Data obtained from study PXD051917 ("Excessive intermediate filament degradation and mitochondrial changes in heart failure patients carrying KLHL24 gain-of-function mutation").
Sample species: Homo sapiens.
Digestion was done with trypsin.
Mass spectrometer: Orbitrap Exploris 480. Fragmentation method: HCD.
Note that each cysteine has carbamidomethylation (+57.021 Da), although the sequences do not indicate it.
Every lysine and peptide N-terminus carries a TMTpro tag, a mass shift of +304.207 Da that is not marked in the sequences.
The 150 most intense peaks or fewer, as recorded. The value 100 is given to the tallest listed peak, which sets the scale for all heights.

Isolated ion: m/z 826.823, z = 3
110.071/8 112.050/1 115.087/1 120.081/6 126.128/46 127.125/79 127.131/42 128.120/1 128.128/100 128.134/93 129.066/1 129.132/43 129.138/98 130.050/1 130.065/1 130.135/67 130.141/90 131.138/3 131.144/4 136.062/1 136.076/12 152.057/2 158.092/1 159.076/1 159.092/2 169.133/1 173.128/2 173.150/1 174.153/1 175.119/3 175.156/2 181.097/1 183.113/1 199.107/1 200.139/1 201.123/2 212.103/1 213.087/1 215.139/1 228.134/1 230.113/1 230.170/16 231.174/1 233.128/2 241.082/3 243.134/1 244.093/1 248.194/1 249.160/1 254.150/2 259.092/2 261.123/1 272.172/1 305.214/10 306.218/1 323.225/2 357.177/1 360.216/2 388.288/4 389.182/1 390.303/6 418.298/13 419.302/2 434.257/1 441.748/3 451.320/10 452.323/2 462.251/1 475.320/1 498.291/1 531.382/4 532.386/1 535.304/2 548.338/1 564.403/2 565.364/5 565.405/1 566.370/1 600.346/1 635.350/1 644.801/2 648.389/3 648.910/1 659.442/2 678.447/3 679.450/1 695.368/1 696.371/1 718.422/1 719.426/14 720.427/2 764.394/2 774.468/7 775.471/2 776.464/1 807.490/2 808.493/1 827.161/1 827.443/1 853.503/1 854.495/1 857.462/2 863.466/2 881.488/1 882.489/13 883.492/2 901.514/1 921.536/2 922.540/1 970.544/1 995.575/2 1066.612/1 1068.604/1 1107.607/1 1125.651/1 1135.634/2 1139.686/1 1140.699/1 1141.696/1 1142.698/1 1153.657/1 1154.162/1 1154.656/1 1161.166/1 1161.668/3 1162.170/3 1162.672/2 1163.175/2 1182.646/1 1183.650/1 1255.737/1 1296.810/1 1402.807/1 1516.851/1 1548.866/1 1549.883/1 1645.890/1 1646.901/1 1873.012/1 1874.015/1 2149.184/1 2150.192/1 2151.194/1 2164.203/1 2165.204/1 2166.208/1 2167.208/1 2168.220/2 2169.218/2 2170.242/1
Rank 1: LLQDFFNGKELNK (firm, 99%)
PTMs: only the fixed ones
Elemental formula: C96[13C]21H187N21[15N]6O30
Backbone bonds with an ion: 11 of 12
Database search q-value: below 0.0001
Observed mass: 2477.447 Da
Labelled peaks:
451.320 → y1
565.364 → y2
678.447 → y3
807.490 → y4
1296.810 → y6
648.910 → y6++
418.298 → b1
531.382 → b2
659.442 → b3
774.468 → b4
921.536 → b5
1068.604 → b6
1182.646 → b7
548.338 → y2-NH3
901.514 → y10-H2O++
390.303 → a1
1154.656 → a7
357.177 → internal LQD
120.081 → immonium F
305.214 → intact tag
126.128 → reporter ion
127.125 → reporter ion
127.131 → reporter ion
128.128 → reporter ion
128.134 → reporter ion
129.132 → reporter ion
129.138 → reporter ion
130.135 → reporter ion
130.141 → reporter ion
131.138 → reporter ion
131.144 → reporter ion
306.218 → intact tag isotope
419.302 → b1 isotope
452.323 → y1 isotope
532.386 → b2 isotope
566.370 → y2 isotope
679.450 → y3 isotope
775.471 → b4 isotope
808.493 → y4 isotope
922.540 → b5 isotope
1183.650 → b7 isotope